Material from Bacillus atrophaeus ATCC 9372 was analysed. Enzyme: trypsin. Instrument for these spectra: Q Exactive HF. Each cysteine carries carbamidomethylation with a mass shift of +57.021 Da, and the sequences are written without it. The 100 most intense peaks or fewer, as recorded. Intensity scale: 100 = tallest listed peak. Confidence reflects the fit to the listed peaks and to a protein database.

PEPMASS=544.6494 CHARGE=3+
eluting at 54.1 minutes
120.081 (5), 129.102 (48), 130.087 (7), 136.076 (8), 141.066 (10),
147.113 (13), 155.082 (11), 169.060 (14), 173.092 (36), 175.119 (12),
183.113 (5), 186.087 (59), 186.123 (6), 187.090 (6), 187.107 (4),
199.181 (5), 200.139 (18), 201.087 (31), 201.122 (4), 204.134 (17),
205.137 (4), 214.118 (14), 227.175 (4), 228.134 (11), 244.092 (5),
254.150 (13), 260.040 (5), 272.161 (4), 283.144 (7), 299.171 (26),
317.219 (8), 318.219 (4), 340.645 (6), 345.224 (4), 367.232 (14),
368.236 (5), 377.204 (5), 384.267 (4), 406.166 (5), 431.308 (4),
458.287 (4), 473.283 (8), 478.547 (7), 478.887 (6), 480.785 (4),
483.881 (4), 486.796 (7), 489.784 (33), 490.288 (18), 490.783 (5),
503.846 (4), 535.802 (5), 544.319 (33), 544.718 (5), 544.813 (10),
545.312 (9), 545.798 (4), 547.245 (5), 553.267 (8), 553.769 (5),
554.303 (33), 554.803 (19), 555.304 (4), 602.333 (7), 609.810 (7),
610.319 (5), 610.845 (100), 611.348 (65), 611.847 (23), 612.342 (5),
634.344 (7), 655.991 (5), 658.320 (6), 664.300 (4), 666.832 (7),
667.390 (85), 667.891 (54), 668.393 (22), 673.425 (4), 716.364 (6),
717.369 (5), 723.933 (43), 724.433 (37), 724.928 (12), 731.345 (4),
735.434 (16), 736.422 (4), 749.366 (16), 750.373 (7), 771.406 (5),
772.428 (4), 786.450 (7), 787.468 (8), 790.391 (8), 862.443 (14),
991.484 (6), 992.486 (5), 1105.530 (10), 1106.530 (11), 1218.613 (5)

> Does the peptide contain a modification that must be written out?
Modifications to report: none.

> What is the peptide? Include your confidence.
{"ANLLIESRPVLHNR": "near certain"}

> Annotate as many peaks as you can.
ion	m/z
b2-17	169.060
y1	175.119
b2	186.087
b2 13C	187.090
LL-28 internal	199.181
NL-28 internal	200.139
LL internal	227.175
NL internal	228.134
b3	299.171
y8-18(2+)	480.785
y8(2+)	489.784
y8(2+) 13C	490.288
y9(2+)	554.303
y9(2+) 13C	554.803
y9(2+) 13C2	555.304
y10-17(2+)	602.333
y10(2+)	610.845
y10(2+) 13C	611.348
y10(2+) 13C2	611.847
y11(2+)	667.390
y11(2+) 13C	667.891
y11(2+) 13C2	668.393
y12(2+)	723.933
y12(2+) 13C	724.433
y12(2+) 13C2	724.928
y6	735.434
y13-17(2+)	772.428

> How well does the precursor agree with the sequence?
theoretical_mz=544.6495; error=-0.2 ppm.

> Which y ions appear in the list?
y1, y6, y8, y9, y10, y11 and y12.

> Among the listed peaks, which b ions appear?
b2 and b3.

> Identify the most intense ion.
m/z 610.845: y10(2+), the last 10 residues (IESRPVLHNR), charge 2+.